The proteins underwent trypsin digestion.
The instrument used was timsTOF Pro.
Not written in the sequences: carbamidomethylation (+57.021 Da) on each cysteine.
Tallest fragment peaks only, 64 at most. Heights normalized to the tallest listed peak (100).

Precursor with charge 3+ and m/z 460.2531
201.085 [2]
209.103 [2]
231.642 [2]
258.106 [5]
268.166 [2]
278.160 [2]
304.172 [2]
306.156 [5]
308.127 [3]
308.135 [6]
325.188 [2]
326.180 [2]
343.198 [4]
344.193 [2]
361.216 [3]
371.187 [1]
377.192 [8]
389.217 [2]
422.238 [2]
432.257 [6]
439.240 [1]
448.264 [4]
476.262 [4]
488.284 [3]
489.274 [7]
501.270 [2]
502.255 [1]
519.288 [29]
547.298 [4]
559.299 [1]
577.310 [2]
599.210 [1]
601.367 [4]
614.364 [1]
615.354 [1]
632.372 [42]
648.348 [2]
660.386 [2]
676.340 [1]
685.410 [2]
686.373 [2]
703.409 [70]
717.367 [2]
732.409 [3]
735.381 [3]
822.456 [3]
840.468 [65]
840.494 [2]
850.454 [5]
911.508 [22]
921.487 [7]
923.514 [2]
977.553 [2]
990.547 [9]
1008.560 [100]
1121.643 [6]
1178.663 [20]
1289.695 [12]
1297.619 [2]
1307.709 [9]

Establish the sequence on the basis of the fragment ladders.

The precursor at m/z 460.2531 with charge 3+ has a neutral mass of 1377.737 Da.

y series read C-terminus first; origin at water plus a proton (19.018):
y? 361.216: +342.198 = perhaps R + W (order unknown)
y? 432.257: +71.041 = A
y? 519.288: +87.031 = S
y? 632.372: +113.084 = L/I
y? 703.409: +71.037 = A
y? 840.468: +137.059 = H
y? 911.508: +71.040 = A
y? 1008.560: +97.052 = P
y? 1121.643: +113.083 = L/I
y? 1178.663: +57.020 = G
y? 1307.709: +129.046 = E
Mass difference, last y ion to MH+: 71.04 = A

The b series is read from the N-terminus and starts from a proton (1.007):
b2 201.085: +200.078 = perhaps A + E (order unknown)
b3 258.106: +57.021 = G
b4 371.187: +113.081 = L/I
b? 676.340: +305.153 = a gap, left open

That gives AEGLPAHALSA[342.198 Da]; these steps do not settle the rest. L stands for leucine or isoleucine, which have the same mass.

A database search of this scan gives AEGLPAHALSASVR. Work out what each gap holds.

The gap of 342.198 is SVR, calculated 342.202.
Total: 1377.736 Da calculated, 1377.737 Da from the precursor.

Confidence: very high
Fragment ions: [(201.085, "b_2"), (209.103, "int. AH"), (258.106, "b_3"), (268.166, "int. GLP"), (306.156, "int. PAH"), (343.198, "y_7-H2O^2+"), (344.193, "y_3-NH3"), (361.216, "y_3"), (371.187, "b_4"), (377.192, "int. PAHA"), (432.257, "y_4"), (501.270, "y_5-H2O"), (502.255, "y_5-NH3"), (519.288, "y_5"), (577.310, "int. PAHALS"), (614.364, "y_6-H2O"), (615.354, "y_6-NH3"), (632.372, "y_6"), (648.348, "a_7"), (676.340, "b_7"), (686.373, "y_7-NH3"), (703.409, "y_7"), (822.456, "y_8-H2O"), (840.468, "y_8"), (911.508, "y_9"), (990.547, "y_10-H2O"), (1008.560, "y_10"), (1121.643, "y_11"), (1178.663, "y_12"), (1289.695, "y_13-H2O"), (1307.709, "y_13")]